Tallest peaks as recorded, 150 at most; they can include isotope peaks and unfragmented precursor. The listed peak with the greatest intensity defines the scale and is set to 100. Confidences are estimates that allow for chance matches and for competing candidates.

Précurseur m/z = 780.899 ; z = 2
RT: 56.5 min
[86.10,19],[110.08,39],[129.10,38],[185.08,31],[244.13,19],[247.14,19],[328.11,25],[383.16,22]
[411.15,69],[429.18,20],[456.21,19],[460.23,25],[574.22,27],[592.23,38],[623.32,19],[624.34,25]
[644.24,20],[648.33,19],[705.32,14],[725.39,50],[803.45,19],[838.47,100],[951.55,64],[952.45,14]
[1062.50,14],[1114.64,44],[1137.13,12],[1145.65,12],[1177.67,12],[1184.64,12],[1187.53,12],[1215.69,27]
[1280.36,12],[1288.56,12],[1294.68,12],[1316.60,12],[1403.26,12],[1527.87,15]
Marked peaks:
m/z 838.47: y7
m/z 951.55: y8
m/z 725.39: y6
m/z 129.10: y1-H2O
m/z 592.23: b5-H2O
m/z 1215.69: y10
m/z 328.11: b3-H2O
m/z 624.34: y5
m/z 86.10: immonium L/I
m/z 244.13: y2-NH3
m/z 705.32: b6-H2O
m/z 1187.53: b10
Interpretation: EDTTYIITSYLNK (confidence 90%)
Modifications: none
Theoretical neutral mass: 1559.7719 Da
Share of listed intensity explained: 44%
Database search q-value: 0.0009
Precursor neutral mass: 1559.783 Da
Residues the ladder does not order: E1-T3, T4-Y5, S9-Y10, L11-K13

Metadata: The sample: organism: Helicobacter pylori. Digestion of the proteins employed trypsin.